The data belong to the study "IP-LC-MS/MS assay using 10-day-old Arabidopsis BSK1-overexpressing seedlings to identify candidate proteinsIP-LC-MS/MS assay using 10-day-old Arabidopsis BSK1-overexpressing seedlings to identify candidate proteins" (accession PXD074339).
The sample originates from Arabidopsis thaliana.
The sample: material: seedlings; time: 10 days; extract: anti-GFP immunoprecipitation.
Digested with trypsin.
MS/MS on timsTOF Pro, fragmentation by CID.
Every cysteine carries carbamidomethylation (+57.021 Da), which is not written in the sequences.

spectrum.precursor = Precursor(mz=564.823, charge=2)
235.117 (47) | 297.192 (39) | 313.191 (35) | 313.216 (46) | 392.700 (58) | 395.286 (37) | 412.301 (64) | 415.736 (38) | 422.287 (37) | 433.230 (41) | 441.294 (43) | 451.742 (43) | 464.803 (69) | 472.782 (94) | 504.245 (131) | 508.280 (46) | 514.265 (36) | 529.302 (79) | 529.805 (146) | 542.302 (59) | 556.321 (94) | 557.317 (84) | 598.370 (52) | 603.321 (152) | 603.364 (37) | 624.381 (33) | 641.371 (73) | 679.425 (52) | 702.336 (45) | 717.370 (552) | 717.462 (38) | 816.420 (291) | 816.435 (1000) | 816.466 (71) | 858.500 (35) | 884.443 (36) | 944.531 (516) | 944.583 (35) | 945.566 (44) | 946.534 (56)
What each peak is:
* 504.245 = y4
* 603.321 = y5
* 717.370 = y6
* 816.420 = y7
* 944.531 = y8
* 529.302 = y9^2
* 412.301 = b4
* 679.425 = b7-17
* 556.321 = prec-17^2
* 313.191 = int VNV
Sequence: AIKVNVAEER, 0.99
Chemical formula: C48H85N15O16
Explained intensity: 44%
Cleavages seen: 6 of 9
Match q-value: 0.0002
Precursor neutral mass: 1127.631 Da